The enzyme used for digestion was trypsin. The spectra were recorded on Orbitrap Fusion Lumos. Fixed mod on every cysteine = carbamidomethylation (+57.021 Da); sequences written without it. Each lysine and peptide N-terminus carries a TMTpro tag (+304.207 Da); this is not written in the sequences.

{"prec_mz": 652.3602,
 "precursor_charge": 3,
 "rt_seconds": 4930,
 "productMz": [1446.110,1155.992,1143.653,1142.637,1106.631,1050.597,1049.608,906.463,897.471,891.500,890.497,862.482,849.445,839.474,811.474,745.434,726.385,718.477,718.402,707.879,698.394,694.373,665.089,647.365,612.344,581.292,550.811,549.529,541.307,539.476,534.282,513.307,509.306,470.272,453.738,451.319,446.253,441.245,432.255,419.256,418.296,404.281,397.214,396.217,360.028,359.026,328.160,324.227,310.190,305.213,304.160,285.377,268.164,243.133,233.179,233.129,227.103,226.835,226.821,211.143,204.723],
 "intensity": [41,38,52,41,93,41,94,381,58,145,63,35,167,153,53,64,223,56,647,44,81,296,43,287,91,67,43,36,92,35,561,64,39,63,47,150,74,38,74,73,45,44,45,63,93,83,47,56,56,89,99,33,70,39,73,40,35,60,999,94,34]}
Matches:
1. NDIAMGPLINAAALE[Dehydrated]R [65%]
Neutral mass: 1954.059 Da
Fragment assignments: 211.14 [internal PL], 268.16 [internal GPL], 305.21 [tag ion], 324.23 [internal PLI], 328.16 [internal NAAA], 419.26 [b1], 470.27 [y4], 509.31 [internal PLINA], 534.28 [b2], 541.31 [y5], 612.34 [y6], 647.37 [b3], 718.40 [b4], 726.39 [y7], 839.47 [y8], 849.45 [b5], 906.46 [b6], 1049.61 [y10], 1106.63 [y11]